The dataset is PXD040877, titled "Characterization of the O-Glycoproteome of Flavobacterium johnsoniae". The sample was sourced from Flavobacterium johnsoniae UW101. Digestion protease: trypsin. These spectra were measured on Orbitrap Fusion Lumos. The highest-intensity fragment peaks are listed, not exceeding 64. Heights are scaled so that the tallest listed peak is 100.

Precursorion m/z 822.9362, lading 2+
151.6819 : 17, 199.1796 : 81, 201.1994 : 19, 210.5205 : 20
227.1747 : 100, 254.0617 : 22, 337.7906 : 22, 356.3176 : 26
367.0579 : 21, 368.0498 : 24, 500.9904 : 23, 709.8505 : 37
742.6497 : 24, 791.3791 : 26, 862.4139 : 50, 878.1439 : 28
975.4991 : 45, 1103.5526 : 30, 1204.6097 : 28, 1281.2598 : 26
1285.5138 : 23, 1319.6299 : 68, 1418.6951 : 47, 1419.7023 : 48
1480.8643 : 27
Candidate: ILVDTQLAEEEKEK - very high, 99%
PTMs: none | Formula: C71H121N17O27 | Share of listed intensity explained: 63% | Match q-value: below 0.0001 | Protein's organism: Flavobacterium johnsoniae | Precursor neutral mass: 1643.858 Da | Order taken from the database: E9-K14
Assigned peaks: 199.1796 a2; 227.1747 b2; 709.8505 y12(2+); 791.3791 y6; 862.4139 y7; 975.4991 y8; 1103.5526 y9; 1204.6097 y10; 1319.6299 y11; 1418.6951 y12; 1419.7023 y12 M+1